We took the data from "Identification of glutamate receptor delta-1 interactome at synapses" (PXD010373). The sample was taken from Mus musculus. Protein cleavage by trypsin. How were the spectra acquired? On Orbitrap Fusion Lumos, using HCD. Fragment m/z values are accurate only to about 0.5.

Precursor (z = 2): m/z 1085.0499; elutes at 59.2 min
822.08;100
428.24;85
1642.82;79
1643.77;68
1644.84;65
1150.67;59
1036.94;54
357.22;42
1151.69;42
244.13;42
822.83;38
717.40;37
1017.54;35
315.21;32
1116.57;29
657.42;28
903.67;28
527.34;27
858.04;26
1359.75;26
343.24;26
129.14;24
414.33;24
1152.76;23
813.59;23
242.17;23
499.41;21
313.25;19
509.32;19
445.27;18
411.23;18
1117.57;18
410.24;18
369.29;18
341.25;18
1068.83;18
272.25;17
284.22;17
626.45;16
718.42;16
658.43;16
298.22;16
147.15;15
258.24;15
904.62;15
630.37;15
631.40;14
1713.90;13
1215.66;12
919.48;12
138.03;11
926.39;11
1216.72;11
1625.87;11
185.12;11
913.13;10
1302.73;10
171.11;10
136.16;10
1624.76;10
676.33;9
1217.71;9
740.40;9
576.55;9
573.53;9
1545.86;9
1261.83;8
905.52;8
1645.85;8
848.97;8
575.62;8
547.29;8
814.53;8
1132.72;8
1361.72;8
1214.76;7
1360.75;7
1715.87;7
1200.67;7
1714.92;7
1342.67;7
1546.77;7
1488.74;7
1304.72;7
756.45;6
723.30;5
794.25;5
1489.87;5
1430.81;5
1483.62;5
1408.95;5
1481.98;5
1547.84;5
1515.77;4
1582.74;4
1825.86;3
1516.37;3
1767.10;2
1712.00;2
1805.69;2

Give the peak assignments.
y(1) +K: 147.15
y(4) +GLQ: 445.27
y(5) +Q: 573.53
y(6) +G: 630.37
y(7) +S: 717.40
y(9) +NW: 1017.54
y(10) +V: 1116.57
y(11) +V: 1215.66
y(12) +S: 1302.73
y(13) +G: 1359.75
y(14) +E: 1488.74
y(15) +G: 1545.86
y(16) +P: 1642.82
y(16)^2+: 822.08
y(17) +A: 1713.90
b(3) +VDG: 272.25
b(4) +A: 343.24
b(6) +LA: 527.34
y(1)-18: 129.14
y(2)-17: 258.24
y(13)-17: 1342.67
y(16)-17: 1625.87
b(6)-18: 509.32
a(3): 244.13
a(4): 315.21
a(6): 499.41
a(5) or y(4)-17: 428.24
y(7) isotope: 718.42
y(10) isotope: 1117.57
y(11) isotope: 1216.72
y(13) isotope: 1360.75
y(14) isotope: 1489.87
y(15) isotope: 1546.77
y(16) isotope: 1643.77
y(17) isotope: 1714.92

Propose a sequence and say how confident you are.
1) VDGALAPGEGSVVNWSGQGLQK (0.99)

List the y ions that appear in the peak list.
y1, y4, y5, y6, y7, y9, y10, y11, y12, y13, y14, y15, y16 and y17.

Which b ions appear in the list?
b3, b4 and b6.

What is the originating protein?
Centrosomal protein of 97 kDa (Cep97, Q9CZ62), residues 6 to 27.

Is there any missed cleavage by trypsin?
Missed sites: 0.